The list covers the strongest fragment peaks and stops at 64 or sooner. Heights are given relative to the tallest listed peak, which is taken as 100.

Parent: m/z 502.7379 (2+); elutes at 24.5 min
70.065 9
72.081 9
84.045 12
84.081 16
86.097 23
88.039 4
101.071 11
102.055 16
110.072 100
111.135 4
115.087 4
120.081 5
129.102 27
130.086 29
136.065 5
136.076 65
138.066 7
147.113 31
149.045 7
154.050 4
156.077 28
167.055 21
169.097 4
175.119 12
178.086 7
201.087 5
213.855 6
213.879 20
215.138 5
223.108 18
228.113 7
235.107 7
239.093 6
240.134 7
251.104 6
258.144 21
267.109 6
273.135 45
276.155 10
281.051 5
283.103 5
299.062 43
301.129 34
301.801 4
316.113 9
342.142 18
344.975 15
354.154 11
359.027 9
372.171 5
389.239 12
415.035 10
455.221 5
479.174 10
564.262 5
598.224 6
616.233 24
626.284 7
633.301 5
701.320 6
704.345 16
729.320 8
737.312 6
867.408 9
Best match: HYAEDLEK
ID confidence: high
Precursor mass error: +0.2 ppm | Bond coverage: 6 of 7 | Observed mass: 1003.461 Da | Cleavage: one end was not made by the enzyme
Peaks accounted for:
imm H 110.072
imm Y 136.076
a2 273.135
b2 301.129
y1 147.113
y1-NH3 130.086
y1-H2O 129.102
b5 616.233
imm L/I 86.097
y2-H2O 258.144
imm K-NH3 84.081
imm E 102.055
y6 704.345
y3 389.239
imm E-H2O 84.045
b3-H2O 354.154
y2 276.155
internal YAED 479.174
internal AED 316.113
y7 867.408
b6 729.320
internal YA 235.107
b5-H2O 598.224
a6 701.320
y5 633.301
b3 372.171
internal AE 201.087
imm D 88.039

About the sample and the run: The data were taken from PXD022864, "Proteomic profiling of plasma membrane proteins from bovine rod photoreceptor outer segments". The study covers Bos taurus and Mus musculus. Conditions of this sample: material: retina serial section; section number: 4. Enzyme used for proteolysis: trypsin. MS/MS on Q Exactive HF, fragmentation by HCD.